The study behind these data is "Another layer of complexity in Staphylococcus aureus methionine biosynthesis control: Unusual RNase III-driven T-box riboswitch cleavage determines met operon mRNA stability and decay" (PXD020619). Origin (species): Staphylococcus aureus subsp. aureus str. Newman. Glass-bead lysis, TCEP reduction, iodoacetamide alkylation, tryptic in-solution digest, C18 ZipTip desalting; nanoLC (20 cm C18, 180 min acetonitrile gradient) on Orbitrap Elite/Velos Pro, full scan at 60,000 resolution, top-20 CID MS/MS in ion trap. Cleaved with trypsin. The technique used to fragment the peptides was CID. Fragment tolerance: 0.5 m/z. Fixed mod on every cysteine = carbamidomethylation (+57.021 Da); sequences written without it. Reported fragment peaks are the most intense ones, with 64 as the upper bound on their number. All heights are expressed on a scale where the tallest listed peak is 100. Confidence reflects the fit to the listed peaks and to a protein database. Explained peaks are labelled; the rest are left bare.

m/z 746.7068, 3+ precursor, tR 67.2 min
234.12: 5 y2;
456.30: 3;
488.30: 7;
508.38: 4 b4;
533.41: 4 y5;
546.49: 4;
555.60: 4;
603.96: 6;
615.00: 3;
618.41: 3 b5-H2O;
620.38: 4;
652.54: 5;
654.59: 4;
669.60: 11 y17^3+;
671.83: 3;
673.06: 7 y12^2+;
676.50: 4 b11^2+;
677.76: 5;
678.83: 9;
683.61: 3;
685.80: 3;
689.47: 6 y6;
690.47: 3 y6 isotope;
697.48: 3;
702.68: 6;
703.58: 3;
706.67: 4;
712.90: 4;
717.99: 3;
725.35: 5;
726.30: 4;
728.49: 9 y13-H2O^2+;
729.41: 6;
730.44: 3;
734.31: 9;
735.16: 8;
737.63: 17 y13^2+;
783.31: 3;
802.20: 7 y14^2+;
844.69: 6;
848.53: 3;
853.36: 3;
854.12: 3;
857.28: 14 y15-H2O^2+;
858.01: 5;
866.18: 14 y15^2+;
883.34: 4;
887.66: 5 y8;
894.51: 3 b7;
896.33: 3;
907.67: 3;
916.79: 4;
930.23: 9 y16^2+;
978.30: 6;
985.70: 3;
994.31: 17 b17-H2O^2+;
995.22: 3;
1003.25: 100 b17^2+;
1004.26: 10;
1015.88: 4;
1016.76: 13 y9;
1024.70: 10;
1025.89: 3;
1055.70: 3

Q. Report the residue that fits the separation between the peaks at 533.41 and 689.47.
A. gap=156.06; residue=arginine (R); residue mass=156.10

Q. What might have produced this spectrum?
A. MTFKQEENTIEVVRPSDSK 99%